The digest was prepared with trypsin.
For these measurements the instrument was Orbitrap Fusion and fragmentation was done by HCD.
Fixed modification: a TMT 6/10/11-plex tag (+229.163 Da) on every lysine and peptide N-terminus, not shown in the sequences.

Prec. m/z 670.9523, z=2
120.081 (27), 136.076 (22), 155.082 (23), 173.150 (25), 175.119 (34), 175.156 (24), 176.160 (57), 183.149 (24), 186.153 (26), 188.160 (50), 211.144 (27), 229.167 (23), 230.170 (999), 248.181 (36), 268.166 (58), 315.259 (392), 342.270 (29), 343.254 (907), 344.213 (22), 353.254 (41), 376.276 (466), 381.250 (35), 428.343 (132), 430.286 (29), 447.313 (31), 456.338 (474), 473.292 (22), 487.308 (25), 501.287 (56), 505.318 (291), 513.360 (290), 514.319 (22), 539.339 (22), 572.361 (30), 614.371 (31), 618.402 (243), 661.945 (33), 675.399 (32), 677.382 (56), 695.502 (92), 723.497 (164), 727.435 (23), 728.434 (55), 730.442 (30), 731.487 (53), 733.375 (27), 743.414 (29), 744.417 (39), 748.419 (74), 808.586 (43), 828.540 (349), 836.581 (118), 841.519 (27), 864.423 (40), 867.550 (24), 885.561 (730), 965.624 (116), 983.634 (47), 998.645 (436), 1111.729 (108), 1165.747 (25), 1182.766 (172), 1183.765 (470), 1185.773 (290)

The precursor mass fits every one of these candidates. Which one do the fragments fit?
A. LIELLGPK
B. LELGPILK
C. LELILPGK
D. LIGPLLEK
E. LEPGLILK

It's D: LIGPLLEK.

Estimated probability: 99%
Fragment matches:
GP internal	155.082
PL-CO internal	183.149
PL internal	211.144
intact tag	230.170
IGP internal	268.166
a1	315.259
b1	343.254
y1	376.276
IGPL internal	381.250
a2	428.343
b2	456.338
y2-H2O	487.308
y2	505.318
b3	513.360
y3	618.402
p-H2O^2	661.945
a5	695.502
b5	723.497
y4	731.487
a6	808.586
y5	828.540
b6	836.581
y6-H2O	867.550
y6	885.561
b7	965.624
y7	998.645